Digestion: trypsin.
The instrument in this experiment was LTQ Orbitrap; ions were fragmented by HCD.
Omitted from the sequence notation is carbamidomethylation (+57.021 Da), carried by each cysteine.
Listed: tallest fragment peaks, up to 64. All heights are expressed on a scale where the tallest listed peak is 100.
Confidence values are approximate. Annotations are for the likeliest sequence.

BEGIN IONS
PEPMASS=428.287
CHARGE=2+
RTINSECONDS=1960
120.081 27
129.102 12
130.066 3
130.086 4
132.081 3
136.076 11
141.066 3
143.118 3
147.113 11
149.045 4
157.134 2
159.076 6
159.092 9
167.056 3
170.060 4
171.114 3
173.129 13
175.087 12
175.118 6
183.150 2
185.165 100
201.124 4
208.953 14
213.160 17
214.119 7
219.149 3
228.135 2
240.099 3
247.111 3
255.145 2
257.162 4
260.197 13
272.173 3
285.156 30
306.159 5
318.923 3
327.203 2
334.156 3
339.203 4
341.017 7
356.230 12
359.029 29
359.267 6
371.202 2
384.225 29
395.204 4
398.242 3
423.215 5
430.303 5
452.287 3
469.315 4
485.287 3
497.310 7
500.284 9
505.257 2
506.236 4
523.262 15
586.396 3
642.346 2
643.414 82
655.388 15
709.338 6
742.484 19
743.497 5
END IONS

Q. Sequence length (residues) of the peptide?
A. Residues: 9.

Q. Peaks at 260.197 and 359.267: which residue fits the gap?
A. Gap: 99.070 | Match: valine (V) | Residue mass: 99.068

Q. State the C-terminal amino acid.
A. Lysine (K).

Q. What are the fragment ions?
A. 185.165 [a2], 643.414 [y7], 285.156 [int. GGVA], 742.484 [y8], 213.160 [b2], 260.197 [y2], 129.102 [y1-H2O], 147.113 [y1], 497.310 [b6], 214.119 [int. VGG], 359.267 [y3], 430.303 [y4], 469.315 [a6], 130.086 [y1-NH3], 586.396 [y6], 143.118 [int. VA-CO], 171.114 [int. VA], 228.135 [int. GVA], 327.203 [b4]

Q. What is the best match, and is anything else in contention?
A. LVGGVAVIK
Confidence: 0.99

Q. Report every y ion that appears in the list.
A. y1, y2, y3, y4, y6, y7 and y8.

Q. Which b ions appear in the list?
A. b2, b4 and b6.

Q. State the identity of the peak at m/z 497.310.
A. The annotation at m/z 497.310 is b6, which stands for the first 6 residues (LVGGVA), charge 1+.